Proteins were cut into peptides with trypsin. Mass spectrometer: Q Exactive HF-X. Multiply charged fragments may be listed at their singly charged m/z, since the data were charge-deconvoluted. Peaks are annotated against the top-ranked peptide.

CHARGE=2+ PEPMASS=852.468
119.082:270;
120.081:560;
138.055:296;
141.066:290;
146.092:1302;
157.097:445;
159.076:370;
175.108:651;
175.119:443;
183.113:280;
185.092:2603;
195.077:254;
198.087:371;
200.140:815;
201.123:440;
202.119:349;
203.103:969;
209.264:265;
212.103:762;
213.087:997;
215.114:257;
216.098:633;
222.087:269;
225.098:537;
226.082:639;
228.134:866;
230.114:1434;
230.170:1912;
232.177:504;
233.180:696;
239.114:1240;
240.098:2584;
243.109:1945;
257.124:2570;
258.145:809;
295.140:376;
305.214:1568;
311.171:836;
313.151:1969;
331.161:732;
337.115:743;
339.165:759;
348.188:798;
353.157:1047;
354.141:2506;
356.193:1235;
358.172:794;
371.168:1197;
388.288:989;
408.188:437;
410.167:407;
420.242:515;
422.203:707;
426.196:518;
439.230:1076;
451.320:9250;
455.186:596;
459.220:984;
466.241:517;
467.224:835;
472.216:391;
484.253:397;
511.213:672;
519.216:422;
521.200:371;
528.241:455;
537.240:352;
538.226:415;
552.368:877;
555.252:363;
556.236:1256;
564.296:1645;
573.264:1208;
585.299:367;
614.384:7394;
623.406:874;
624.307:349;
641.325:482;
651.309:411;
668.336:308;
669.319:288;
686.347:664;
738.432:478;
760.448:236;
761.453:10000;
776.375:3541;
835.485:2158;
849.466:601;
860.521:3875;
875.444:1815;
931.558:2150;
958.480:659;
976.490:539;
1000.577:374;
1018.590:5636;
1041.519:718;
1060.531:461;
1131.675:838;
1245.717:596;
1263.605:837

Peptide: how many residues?
12 residues.

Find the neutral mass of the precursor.
1702.921 Da, where the mass equals 2 times (m/z − 1.00728).

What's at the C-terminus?
Lysine, K.

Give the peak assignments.
120.081 immonium F, 141.066 int. SA-H2O, 159.076 int. SA, 175.108 a2, 183.113 int. IS-H2O, 185.092 b2-H2O, 200.140 int. NI-CO, 201.123 int. IS, 202.119 int. TQ-CO, 203.103 b2, 212.103 int. TQ-H2O, 215.114 int. QN-CO, 228.134 int. NI, 230.114 int. TQ, 243.109 int. QN, 257.124 int. QQ, 258.145 int. SAV, 305.214 whole tag, 313.151 b3-H2O, 331.161 b3, 356.193 int. QNI, 358.172 int. TQQ, 371.168 int. QQN, 451.320 y1, 459.220 b4, 472.216 int. TQQN, 484.253 int. QQNI, 555.252 b5-H2O, 556.236 b5-NH3, 573.264 b5, 614.384 y2, 668.336 b6-H2O, 669.319 b6-NH3, 686.347 b6, 761.453 y3, 860.521 y4, 931.558 y5, 1000.577 y6-H2O, 1018.590 y6, 1131.675 y7, 1245.717 y8

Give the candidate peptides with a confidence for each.
* TTQQNISAVFYK[TMTpro] | 0.99

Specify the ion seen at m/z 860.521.
The ion at m/z 860.521 is y4, corresponding to the last 4 residues (VFYK), charge 1+.

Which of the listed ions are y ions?
y1, y2, y3, y4, y5, y6, y7 and y8.

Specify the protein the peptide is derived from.
Nebulette (NEBL, O76041), residues 585 to 596.

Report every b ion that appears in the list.
b2, b3, b4, b5 and b6.